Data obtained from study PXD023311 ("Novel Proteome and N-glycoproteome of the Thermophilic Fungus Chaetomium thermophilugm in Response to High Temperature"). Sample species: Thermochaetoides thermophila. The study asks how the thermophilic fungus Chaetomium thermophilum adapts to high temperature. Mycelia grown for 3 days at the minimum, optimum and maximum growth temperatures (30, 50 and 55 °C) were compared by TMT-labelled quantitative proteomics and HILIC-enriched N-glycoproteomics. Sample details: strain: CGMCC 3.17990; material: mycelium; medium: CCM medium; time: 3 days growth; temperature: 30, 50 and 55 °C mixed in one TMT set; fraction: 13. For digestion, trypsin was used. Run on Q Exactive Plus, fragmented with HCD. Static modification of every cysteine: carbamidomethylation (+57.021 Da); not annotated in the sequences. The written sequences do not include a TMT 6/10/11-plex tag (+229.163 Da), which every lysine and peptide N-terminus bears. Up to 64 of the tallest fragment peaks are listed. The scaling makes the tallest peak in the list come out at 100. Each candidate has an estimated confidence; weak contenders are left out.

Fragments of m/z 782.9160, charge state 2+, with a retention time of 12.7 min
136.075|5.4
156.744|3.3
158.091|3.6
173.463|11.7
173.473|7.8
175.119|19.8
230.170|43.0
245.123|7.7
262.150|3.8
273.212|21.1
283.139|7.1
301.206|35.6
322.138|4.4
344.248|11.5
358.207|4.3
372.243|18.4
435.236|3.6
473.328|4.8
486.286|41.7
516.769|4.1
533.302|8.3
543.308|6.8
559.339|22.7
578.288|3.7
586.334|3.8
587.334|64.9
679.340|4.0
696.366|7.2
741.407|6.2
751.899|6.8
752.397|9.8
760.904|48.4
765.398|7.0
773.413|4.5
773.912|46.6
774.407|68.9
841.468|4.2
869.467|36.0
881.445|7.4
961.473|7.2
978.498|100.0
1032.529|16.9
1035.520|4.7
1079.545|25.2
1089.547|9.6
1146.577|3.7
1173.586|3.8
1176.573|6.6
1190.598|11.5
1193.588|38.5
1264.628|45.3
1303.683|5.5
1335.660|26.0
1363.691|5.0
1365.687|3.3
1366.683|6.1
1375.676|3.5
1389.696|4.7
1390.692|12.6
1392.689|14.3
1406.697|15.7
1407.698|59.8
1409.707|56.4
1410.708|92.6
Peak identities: y1 +R (175.12); y2 +S (262.15); y5 +GTL (533.30); y6 +Y (696.37); y8 +GQ (881.45); y9 +P (978.50); y10 +T (1079.55); y11 +N (1193.59); y12 +A (1264.63); b1 +A (301.21); b2 +A (372.24); b3 +N (486.29); b4 +T (587.33); b6 +PG (741.41); b7 +Q (869.47); b8 +Y (1032.53); b9 +G (1089.55); b10 +T (1190.60); b11 +L (1303.68); y1-NH3 (158.09); y2-NH3 (245.12); y3-NH3 (358.21); y6-NH3 (679.34); y9-NH3 (961.47); a1 (273.21); a2 (344.25); a4 (559.34); a7 (841.47); precursor-H2O²⁺ (773.91); precursor-NH3²⁺ (774.41); int. PGQ (283.14); int. YGT (322.14); imm Y (136.08); whole tag (230.17)
Peptide: AANTPGQYGTLSR (confidence 99%)
PTMs: only the fixed ones | Formula: C64[13C]4H110N19[15N]O22 | Monoisotopic mass: 1563.8208 Da | Backbone bonds with an ion: 12 of 12 | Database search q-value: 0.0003 | From protein: Uncharacterized protein (CTHT_0007650, G0RYR7) | Location: 428-440 | Measured neutral mass: 1563.817 Da | Order not shown by the fragments: none